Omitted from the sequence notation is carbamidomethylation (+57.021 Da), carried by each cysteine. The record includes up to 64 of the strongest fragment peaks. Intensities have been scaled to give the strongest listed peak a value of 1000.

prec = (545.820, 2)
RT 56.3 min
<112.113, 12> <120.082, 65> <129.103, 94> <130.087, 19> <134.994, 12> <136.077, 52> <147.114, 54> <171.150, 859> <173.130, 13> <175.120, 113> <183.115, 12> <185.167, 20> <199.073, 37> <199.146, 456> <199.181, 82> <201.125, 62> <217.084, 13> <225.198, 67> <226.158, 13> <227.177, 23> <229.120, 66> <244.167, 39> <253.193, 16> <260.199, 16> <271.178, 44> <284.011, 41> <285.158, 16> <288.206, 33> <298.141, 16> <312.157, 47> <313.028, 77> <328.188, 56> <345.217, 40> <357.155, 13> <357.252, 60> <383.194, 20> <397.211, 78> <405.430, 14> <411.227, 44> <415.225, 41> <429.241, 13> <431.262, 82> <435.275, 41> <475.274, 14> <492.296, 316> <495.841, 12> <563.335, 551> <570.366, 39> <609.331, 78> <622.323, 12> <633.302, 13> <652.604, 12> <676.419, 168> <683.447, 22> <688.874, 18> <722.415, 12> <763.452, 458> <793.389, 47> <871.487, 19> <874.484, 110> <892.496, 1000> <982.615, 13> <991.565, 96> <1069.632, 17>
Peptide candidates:
1) VVESIAGFLR (0.99)
Explained intensity: 78%; From protein: Cilia- and flagella-associated protein 36 (CFAP36, Q96G28); Protein positions: 12-21; Residues the ladder does not order: none
Fragment annotation:
<112.113, 12>(none) <120.082, 65>(imm. F) <129.103, 94>(none) <130.087, 19>(none) <134.994, 12>(none) <136.077, 52>(none) <147.114, 54>(none) <171.150, 859>(a2) <173.130, 13>(internal SI-CO) <175.120, 113>(y1) <183.115, 12>(internal SI-H2O) <185.167, 20>(none) <199.073, 37>(internal ES-H2O) <199.146, 456>(b2) <199.181, 82>(none) <201.125, 62>(internal SI) <217.084, 13>(internal ES) <225.198, 67>(none) <226.158, 13>(none) <227.177, 23>(none) <229.120, 66>(internal VE) <244.167, 39>(none) <253.193, 16>(none) <260.199, 16>(none) <271.178, 44>(y2-NH3) <284.011, 41>(none) <285.158, 16>(none) <288.206, 33>(y2) <298.141, 16>(none) <312.157, 47>(none) <313.028, 77>(none) <328.188, 56>(b3) <345.217, 40>(none) <357.155, 13>(none) <357.252, 60>(none) <383.194, 20>(none) <397.211, 78>(b4-H2O) <405.430, 14>(none) <411.227, 44>(none) <415.225, 41>(b4) <429.241, 13>(internal VESI) <431.262, 82>(none) <435.275, 41>(y3) <475.274, 14>(y4-NH3) <492.296, 316>(y4) <495.841, 12>(none) <563.335, 551>(y5) <570.366, 39>(none) <609.331, 78>(none) <622.323, 12>(none) <633.302, 13>(none) <652.604, 12>(none) <676.419, 168>(y6) <683.447, 22>(none) <688.874, 18>(none) <722.415, 12>(none) <763.452, 458>(y7) <793.389, 47>(none) <871.487, 19>(none) <874.484, 110>(y8-H2O) <892.496, 1000>(y8) <982.615, 13>(none) <991.565, 96>(y9) <1069.632, 17>(none)

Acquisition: Species: Homo sapiens. For these spectra the fragmentation method was HCD.